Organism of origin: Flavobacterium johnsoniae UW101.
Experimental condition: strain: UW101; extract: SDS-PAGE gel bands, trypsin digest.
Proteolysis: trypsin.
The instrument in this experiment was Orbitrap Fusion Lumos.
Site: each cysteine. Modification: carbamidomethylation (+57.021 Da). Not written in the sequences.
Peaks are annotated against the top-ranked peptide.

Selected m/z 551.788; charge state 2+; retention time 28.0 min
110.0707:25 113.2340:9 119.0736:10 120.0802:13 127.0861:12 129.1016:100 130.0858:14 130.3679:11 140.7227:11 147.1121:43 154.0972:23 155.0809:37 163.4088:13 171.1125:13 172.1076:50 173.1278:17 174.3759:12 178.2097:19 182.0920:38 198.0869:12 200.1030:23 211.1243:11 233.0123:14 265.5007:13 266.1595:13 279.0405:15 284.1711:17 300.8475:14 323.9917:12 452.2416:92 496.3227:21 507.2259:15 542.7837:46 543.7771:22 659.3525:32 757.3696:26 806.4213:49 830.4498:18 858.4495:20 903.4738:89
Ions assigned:
| m/z | ion |
|---|---|
| 110.0707 | Imm-H |
| 120.0802 | Imm-F |
| 129.1016 | y1-H2O |
| 130.0858 | y1-NH3 |
| 147.1121 | y1 |
| 172.1076 | a2 |
| 182.0920 | b2-H2O |
| 200.1030 | b2 |
| 266.1595 | y2-H2O |
| 284.1711 | y2 |
| 452.2416 | y7++ |
| 496.3227 | y4 |
| 507.2259 | internal-PFM[Dioxidation]V |
| 542.7837 | parent-H2O++ |
| 659.3525 | y5 |
| 757.3696 | internal-PFM[Dioxidation]VLH |
| 806.4213 | y6 |
| 903.4738 | y7 |
First choice: QAPFM[Dioxidation]VLHK
Probability correct: 90%
Other candidates: n/a
Chemical formula: C50H79N13O13S; Monoisotopic mass: 1101.5641 Da; Matched intensity: 68%; Bond coverage: 6 of 8; From protein: N-acetylmuramoyl-L-alanine amidase (Fjoh_4585, A5FB32); Residues: 201-209; Taxon: Flavobacterium johnsoniae; Stretches of unproven order: Q1-A2, V6-L7